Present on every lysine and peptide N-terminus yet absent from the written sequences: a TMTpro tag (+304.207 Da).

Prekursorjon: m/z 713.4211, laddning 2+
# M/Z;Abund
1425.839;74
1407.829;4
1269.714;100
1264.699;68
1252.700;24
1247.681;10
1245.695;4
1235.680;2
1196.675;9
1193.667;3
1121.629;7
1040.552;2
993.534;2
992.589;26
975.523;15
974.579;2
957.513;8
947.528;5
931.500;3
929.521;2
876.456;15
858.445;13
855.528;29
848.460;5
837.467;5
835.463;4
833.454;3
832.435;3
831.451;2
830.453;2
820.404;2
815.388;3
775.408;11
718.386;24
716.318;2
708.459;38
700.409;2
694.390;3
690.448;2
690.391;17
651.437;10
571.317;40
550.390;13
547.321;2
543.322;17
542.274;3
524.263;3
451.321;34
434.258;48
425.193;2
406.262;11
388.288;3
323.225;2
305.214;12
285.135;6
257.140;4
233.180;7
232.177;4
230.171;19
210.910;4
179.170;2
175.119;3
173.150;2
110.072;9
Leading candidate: EHFGTVK - confident
Formula: C53[13C]14H106N12[15N]4O17
Calculated monoisotopic mass: 1424.8273 Da
Mass error: +0.2 ppm
Share of listed intensity explained: 60%
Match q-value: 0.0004
Source protein: Translin (TSN, Q15631)
Neutral mass: 1424.828 Da
Order not fixed by the main ion series: none
Identified fragments:
110.072	imm(H)
257.140	int. HF-28
285.135	int. HF
305.214	intact tag
406.262	a1
434.258	b1
451.321	y1
543.322	a2
550.390	y2
571.317	b2
651.437	y3
690.391	a3
690.448	y4-18
708.459	y4
718.386	b3
775.408	b4
848.460	a5
855.528	y5
858.445	b5-18
876.456	b5
947.528	a6
957.513	b6-18
974.579	y6-18
975.523	b6
992.589	y6
1425.839	parent

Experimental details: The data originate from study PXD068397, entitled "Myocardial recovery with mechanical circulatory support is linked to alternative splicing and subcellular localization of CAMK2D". The sample derives from Homo sapiens. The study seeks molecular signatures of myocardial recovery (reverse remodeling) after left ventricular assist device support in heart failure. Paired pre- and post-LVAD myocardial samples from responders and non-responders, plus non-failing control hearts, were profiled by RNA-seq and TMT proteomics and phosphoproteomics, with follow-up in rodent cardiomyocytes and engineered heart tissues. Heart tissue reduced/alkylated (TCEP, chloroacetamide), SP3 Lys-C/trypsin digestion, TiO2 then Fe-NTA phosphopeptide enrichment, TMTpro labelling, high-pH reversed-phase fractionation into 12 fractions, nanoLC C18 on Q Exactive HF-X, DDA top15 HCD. The proteins had been digested by trypsin. The instrument was Q Exactive HF-X. Where isotope peaks gave a fragment's charge, it was converted to its singly charged m/z.